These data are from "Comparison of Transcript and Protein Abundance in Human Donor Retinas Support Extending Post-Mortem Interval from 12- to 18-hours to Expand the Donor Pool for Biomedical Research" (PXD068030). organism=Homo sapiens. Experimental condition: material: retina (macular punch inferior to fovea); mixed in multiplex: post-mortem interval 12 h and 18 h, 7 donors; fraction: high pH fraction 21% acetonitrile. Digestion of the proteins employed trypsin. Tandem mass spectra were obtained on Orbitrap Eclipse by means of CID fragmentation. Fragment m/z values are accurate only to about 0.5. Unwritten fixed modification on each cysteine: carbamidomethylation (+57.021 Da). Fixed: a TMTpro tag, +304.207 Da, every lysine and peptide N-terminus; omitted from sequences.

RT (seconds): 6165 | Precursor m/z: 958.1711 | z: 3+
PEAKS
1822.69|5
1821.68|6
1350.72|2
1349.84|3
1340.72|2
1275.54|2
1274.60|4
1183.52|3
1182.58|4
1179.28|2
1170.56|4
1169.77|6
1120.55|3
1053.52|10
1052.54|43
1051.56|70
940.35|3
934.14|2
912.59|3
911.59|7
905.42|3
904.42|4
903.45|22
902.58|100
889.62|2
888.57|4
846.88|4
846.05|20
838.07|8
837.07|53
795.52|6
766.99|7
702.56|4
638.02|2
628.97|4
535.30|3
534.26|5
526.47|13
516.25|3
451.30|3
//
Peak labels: 516.25: y4, 1051.56: y9, 526.47: y9++, 1182.58: y10 +M, 888.57: b5, 1274.60: b9, 766.99: b11++ +EE, 795.52: b12++ +G, 846.05: b13++ +T, 1821.68: b14 +M, 911.59: b14++, 1179.28: b19++, 1349.84: b22++ +EVI, 837.07: b13-H2O++, 902.58: b14-H2O++, 1120.55: b18-H2O++, 889.62: b5 isotope, 1052.54: y9 isotope, 1183.52: y10 isotope, 1275.54: b9 isotope, 1822.69: b14 isotope
Ranking:
* QLN[Deamidated]NLADSIEEGTMPPELVEVIR (uncertain)
* QLNN[Deamidated]LADSIEEGTMPPELVEVIR (uncertain)
* Q[Deamidated]LNNLADSIEEGTMPPELVEVIR (outside chance)
Same sequence; the site is what is uncertain.
Protein: Guanine nucleotide-binding protein G(t) subunit alpha-2 (GNAT2, P19087) | Protein positions: 106-128 | Measured neutral mass: 2871.491 Da